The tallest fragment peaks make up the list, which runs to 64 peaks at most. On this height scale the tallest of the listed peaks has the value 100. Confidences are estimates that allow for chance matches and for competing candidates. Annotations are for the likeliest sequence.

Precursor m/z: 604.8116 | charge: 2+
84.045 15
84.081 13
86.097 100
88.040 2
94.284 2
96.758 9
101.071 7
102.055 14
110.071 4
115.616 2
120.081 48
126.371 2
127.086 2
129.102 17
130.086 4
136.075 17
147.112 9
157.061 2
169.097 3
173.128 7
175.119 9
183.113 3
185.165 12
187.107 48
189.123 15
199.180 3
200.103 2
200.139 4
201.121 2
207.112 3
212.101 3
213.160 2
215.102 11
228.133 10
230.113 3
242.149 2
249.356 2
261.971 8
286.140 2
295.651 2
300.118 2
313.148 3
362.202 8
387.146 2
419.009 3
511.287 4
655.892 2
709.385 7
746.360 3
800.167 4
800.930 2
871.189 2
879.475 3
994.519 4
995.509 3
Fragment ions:
147.112  y1
362.202  y4
709.385  y7
994.519  y10
215.102  b2
387.146  b4
129.102  y1-H2O
130.086  y1-NH3
88.040  a1
187.107  a2
286.140  DGL internal
84.081  imm K-NH3
86.097  imm L/I
120.081  imm F
Best hit: DVDGLTFVSAGK
Reliability: 0.90
Other contenders: none
Modifications: none | Elemental formula: C53H85N13O19 | Share of listed intensity explained: 58% | Bond coverage: 5 of 11 | From protein: C-1-tetrahydrofolate synthase, cytoplasmic (TRIADDRAFT_49681, B3RLI4) | Position in protein: 83-94 | Order taken from the database: D1-V2, D3-G4, T6-V8, S9-G11

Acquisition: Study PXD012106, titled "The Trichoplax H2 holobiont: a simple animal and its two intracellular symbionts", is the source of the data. Origin (species): Trichoplax sp. H2. Recorded for this sample: material: whole animals. Protein digestion was performed with trypsin. Data were collected with HCD fragmentation on Q Exactive.